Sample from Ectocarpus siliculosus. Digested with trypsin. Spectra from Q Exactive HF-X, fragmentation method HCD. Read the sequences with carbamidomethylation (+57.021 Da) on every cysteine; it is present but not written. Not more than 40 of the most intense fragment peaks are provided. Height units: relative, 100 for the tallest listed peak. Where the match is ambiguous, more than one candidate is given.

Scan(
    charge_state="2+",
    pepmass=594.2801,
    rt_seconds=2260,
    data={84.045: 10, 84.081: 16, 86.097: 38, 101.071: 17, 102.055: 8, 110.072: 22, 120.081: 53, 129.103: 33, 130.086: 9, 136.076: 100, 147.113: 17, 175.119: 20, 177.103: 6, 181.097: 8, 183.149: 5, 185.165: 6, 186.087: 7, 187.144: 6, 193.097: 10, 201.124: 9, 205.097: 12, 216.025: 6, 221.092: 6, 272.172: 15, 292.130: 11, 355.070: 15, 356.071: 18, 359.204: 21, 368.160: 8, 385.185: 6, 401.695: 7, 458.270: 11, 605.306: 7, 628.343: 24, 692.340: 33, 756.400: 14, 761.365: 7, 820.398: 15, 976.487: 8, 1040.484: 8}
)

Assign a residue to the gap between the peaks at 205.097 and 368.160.
Spacing 163.063 -> tyrosine (Y), residue mass 163.063.

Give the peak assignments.
Imm-Y	136.076
Imm-F	120.081
y6+	692.340
y6-CH4SO+	628.343
y3+	359.204
y1+	175.119
Imm-Q	101.071
y7+	820.398
y2+	272.172
y7-CH4SO+	756.400
b2+	205.097
internal-YQ	292.130
y4+	458.270
Imm-Q-NH3	84.045
internal-GY-CO	193.097
y9+	1040.484
b3+	368.160
y9-CH4SO+	976.487
y5+	605.306
y7-H2O++	401.695
internal-GY	221.092
a2+	177.103

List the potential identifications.
FGYQSM[Oxidation]VSPR (confidence 99%)

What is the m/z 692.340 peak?
That's y6+ at m/z 692.340, in other words the last 6 residues (SMVSPR), charge 1+.

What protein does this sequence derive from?
Prolyl endopeptidase (Esi_0152_0011, D8LFV2), residues 448 to 457.